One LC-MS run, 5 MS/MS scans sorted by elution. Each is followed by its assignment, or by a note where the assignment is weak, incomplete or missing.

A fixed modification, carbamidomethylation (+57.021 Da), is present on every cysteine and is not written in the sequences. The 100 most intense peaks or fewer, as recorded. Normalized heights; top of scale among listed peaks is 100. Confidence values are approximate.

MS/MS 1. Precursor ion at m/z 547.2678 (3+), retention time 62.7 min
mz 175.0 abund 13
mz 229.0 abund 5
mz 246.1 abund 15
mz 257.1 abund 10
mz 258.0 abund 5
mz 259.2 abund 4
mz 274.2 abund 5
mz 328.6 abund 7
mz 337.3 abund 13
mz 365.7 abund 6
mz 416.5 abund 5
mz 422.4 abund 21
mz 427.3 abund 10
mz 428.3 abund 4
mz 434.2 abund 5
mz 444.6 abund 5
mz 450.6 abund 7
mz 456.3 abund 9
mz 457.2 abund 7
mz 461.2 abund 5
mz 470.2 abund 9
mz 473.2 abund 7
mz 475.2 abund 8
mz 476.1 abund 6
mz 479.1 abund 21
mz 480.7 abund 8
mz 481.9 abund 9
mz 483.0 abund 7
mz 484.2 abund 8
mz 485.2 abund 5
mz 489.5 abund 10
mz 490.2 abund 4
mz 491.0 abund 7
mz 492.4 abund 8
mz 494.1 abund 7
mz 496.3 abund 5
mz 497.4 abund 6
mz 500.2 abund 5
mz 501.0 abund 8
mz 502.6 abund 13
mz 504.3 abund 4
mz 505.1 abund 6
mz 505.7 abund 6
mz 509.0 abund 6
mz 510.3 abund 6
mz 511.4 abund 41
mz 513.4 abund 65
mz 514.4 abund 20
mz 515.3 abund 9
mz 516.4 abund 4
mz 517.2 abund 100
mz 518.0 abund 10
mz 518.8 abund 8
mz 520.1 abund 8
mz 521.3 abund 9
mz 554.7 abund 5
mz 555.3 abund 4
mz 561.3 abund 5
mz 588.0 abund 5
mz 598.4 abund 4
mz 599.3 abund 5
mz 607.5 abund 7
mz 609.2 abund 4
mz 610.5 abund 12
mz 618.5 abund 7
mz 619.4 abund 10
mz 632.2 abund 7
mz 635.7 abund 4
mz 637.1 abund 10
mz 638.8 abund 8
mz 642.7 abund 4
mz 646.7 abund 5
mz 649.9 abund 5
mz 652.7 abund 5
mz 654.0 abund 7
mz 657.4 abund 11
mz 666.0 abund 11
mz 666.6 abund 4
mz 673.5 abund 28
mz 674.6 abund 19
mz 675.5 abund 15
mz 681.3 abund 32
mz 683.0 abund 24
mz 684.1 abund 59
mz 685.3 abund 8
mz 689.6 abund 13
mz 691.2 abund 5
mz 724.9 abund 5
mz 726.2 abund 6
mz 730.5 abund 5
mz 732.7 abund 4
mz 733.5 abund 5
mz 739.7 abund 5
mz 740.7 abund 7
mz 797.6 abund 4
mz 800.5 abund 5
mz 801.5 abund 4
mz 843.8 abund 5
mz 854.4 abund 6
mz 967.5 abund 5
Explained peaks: 175.0 is y1, 513.4 is y4, 673.5 is y5, 337.3 is y5(2+), 422.4 is y7(2+), 479.1 is y8(2+), 456.3 is y11(3+), 274.2 is b2, 427.3 is b3, 854.4 is b7, 967.5 is b8, 475.2 is b8-18(2+), 246.1 is a2, 684.1 is b5 or y11(2+), 514.4 is y4+i
Rank 1: CLEEQLGLCPLKR with an aluminium ion in place of three protons (+23.958 Da); the site is not settled (prob. 0.90)

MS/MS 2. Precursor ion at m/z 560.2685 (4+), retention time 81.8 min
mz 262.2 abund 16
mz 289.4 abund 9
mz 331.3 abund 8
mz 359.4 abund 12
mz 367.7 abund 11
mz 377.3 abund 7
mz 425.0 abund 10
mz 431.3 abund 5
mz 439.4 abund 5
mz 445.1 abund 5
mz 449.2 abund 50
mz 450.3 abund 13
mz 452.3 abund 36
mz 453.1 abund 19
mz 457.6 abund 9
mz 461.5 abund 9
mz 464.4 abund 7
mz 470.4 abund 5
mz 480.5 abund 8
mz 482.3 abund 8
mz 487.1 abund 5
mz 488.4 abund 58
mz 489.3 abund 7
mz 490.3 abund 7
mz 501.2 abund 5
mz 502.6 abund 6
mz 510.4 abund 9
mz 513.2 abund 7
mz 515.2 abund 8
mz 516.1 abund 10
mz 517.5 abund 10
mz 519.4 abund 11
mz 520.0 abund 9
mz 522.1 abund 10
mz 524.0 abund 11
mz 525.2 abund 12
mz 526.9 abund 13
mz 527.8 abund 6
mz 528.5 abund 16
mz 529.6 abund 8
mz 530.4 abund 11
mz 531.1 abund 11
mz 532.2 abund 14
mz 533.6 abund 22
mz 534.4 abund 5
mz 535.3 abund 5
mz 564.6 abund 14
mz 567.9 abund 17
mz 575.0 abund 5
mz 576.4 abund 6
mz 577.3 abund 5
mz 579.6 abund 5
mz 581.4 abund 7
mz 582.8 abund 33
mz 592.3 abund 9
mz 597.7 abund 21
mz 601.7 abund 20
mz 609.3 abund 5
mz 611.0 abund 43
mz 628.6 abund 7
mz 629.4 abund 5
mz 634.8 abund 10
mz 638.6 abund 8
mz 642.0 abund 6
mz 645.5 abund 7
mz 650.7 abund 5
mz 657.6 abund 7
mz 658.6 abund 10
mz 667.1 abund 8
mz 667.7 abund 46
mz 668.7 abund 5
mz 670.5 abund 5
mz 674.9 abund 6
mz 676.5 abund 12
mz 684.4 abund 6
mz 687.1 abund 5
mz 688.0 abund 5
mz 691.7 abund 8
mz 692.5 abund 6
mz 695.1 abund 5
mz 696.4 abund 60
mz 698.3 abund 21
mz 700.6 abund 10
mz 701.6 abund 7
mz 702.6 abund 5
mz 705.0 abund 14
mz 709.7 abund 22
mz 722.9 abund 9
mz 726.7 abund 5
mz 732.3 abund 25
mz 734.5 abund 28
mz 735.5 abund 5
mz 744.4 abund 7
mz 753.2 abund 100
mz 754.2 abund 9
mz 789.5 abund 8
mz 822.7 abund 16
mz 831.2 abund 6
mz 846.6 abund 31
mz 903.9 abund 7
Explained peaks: no ion series assigned
Rank 1: no reliable match

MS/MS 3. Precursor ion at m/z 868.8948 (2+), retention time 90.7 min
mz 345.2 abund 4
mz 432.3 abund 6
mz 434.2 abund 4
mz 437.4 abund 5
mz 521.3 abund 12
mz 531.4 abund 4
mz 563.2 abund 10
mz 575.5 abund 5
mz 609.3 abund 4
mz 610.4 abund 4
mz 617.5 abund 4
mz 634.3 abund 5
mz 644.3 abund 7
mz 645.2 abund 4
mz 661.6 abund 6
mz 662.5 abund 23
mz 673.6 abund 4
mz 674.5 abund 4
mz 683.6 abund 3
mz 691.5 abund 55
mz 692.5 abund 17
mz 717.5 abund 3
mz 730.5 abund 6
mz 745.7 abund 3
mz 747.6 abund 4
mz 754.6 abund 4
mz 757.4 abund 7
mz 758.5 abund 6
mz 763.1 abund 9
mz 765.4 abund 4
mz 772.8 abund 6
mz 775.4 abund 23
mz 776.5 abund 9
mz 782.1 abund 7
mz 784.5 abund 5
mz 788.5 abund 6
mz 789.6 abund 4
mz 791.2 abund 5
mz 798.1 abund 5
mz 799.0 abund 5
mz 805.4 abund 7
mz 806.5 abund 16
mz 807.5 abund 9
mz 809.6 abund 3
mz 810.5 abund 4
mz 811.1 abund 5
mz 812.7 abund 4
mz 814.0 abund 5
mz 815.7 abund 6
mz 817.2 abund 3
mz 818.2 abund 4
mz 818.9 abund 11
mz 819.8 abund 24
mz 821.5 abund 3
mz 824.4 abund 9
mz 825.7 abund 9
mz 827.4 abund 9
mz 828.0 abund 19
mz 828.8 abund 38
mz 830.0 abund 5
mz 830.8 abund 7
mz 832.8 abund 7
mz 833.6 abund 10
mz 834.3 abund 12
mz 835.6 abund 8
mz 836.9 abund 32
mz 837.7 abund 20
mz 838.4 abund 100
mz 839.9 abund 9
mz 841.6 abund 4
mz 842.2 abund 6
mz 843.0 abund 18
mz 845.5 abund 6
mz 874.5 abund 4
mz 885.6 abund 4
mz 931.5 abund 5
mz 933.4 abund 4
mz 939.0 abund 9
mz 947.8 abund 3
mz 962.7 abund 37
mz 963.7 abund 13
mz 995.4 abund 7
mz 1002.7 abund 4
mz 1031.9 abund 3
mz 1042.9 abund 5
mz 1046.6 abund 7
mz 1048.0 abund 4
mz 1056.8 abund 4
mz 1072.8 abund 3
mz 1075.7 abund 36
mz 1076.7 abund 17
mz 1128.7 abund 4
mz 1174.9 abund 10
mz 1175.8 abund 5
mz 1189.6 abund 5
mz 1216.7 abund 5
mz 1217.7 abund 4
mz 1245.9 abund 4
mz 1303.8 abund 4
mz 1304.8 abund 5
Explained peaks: 434.2 is y3, 521.3 is y4, 691.5 is y6, 806.5 is y7, 962.7 is y9, 1075.7 is y10, 1174.9 is y11, 1245.9 is y12, 563.2 is b5, 662.5 is b6, 775.4 is b7, 874.5 is b8, 931.5 is b9, 1046.6 is b10, 1216.7 is b12, 1303.8 is b13, 845.5 is y8-18, 345.2 is b3-18, 644.3 is b6-18, 757.4 is b7-18, 692.5 is y6+i, 776.5 is b7+i, 807.5 is y7+i, 963.7 is y9+i, 1076.7 is y10+i, 1175.8 is y11+i, 1217.7 is b12+i
Rank 1: CSDEAVLVGDGLSW[+15.9949]GR (prob. 0.70)

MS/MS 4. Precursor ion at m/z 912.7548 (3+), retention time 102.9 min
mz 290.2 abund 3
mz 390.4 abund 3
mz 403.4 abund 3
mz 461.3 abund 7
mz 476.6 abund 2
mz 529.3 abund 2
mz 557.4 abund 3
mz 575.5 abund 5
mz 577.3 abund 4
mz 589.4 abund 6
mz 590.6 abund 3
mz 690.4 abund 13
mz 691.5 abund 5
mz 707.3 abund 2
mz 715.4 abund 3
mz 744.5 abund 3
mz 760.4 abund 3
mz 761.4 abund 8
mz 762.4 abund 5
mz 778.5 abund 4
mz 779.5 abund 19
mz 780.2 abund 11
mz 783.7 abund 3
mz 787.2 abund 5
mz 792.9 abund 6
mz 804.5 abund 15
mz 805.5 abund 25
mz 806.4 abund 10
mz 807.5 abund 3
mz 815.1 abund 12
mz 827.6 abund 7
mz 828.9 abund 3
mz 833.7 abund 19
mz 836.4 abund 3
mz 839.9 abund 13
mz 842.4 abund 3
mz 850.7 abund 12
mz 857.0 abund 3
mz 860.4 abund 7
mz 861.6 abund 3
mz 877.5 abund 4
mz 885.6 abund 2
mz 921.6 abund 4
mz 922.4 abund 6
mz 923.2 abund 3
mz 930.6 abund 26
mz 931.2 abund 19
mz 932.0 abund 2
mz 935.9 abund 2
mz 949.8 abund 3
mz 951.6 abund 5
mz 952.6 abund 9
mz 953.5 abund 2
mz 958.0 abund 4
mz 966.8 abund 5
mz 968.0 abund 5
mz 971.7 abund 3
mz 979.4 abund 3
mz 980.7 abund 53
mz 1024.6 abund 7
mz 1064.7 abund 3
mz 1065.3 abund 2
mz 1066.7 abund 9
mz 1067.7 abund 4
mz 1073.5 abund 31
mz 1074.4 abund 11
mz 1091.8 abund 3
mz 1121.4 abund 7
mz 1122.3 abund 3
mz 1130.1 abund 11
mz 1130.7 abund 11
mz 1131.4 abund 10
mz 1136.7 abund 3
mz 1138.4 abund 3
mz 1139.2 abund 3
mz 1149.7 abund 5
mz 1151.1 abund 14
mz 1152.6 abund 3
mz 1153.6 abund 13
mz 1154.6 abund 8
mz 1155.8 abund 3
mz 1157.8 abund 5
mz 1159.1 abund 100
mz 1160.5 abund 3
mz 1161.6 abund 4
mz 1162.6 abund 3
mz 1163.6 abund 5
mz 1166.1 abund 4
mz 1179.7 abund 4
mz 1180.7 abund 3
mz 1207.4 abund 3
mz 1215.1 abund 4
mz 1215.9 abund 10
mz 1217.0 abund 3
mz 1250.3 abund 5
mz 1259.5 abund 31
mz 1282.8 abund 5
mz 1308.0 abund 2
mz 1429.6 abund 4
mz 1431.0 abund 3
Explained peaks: 461.3 is y4, 589.4 is y5, 690.4 is y6, 805.5 is y7, 952.6 is y8, 1153.6 is y10, 1429.6 is y12, 715.4 is y12(2+), 779.5 is y13(2+), 815.1 is y14(2+), 850.7 is y15(2+), 930.6 is y16(2+), 1073.5 is y18(2+), 1215.1 is y21(2+), 839.9 is y22(3+), 778.5 is b7, 877.5 is b8, 1179.7 is b11, 290.2 is b3-18, 760.4 is b7-18, 761.4 is b7-17, 860.4 is b8-17, 1161.6 is b11-18, 1215.9 is b22-18(2+) or b22-17(2+), 590.6 is y5+i, 691.5 is y6+i, 762.4 is b7-17+i, 806.4 is y7+i, 861.6 is b8-17+i, 953.5 is y8+i, 1154.6 is y10+i, 1180.7 is b11+i
Rank 1: GYSLGNWVCAAKFESNFN[+0.9840]TQATNR (prob. 0.50); or GYSLGNWVCAAKFESN[+0.9840]FNTQATNR (prob. 0.40)
The fragments leave the site open.

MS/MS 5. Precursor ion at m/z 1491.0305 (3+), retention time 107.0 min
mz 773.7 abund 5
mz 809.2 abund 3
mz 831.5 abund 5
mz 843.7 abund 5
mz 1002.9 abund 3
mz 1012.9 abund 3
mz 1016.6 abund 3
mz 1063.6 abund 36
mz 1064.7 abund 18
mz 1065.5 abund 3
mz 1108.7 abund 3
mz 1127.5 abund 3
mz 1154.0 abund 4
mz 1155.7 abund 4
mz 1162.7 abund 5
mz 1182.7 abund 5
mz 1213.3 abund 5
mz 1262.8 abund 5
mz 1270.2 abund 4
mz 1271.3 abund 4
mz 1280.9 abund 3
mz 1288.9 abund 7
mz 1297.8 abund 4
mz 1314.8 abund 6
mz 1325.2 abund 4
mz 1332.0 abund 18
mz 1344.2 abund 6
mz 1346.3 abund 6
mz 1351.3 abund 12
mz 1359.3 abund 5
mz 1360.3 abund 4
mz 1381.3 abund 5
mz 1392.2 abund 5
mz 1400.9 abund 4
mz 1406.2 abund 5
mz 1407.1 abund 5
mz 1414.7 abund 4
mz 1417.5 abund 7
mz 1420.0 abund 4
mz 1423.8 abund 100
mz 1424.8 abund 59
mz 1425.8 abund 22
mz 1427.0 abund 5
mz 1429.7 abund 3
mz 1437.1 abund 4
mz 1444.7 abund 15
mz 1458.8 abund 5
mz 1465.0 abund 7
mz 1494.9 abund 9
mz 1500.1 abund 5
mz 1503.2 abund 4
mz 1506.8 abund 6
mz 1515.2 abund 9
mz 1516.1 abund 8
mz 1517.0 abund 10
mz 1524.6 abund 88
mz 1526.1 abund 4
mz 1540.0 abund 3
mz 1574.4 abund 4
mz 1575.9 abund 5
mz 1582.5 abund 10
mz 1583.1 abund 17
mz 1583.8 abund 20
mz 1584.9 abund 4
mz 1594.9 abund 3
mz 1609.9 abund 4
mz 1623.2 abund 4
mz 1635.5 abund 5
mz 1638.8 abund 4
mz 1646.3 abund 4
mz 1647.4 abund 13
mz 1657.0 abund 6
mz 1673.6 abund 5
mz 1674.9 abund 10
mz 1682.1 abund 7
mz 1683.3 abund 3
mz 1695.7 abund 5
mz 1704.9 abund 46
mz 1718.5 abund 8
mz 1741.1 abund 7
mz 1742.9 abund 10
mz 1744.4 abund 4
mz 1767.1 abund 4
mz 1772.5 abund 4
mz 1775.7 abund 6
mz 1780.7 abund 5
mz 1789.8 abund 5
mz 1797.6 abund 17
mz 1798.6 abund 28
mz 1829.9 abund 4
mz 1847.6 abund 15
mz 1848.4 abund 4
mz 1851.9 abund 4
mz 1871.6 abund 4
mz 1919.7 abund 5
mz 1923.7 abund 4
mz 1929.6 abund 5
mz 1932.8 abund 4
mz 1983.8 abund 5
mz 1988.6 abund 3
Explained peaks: 843.7 is y7, 1063.6 is y9, 1423.8 is y13, 1344.2 is y24(2+), 1444.7 is y26(2+), 1583.1 is y28(2+), 1797.6 is y32(2+), 1847.6 is y33(2+), 1332.0 is y35(3+), 1351.3 is y36(3+), 1583.8 is b14, 1359.3 is b24(2+), 1524.6 is b27(2+), 1704.9 is b31(2+), 1064.7 is y9+i, 1424.8 is y13+i, 1584.9 is b14+i
Rank 1: GYSLGNWVCAAKFESNFNTQATNRN[+0.9840]TDGSTDYGILQINSR (prob. 0.35); or GYSLGNWVCAAKFESNFNTQATN[+0.9840]RNTDGSTDYGILQINSR (prob. 0.20); or GYSLGNWVCAAKFESNFN[+0.9840]TQATNRNTDGSTDYGILQINSR (prob. 0.20); or GYSLGNWVCAAKFESN[+0.9840]FNTQATNRNTDGSTDYGILQINSR (prob. 0.05)
The fragments leave the site open.

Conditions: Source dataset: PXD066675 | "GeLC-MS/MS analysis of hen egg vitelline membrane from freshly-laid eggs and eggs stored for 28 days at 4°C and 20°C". The sample was obtained from Gallus gallus. The study asks how the proteome of the hen egg vitelline membrane changes during 28 days of egg storage at 4 °C and at 20 °C. Membranes from freshly laid eggs and from stored eggs were pooled (six pools of four eggs per condition) and analysed by label-free GeLC-MS/MS in technical triplicate. Conditions of this sample: strain: Lohmann Tradition laying hens; material: egg vitelline membrane; time: 28 days storage; treatment: storage at 4 °C. The digesting enzyme was trypsin. The mass spectrometer was LTQ Orbitrap Velos. Low-resolution MS/MS; allow 0.5 m/z on fragment masses.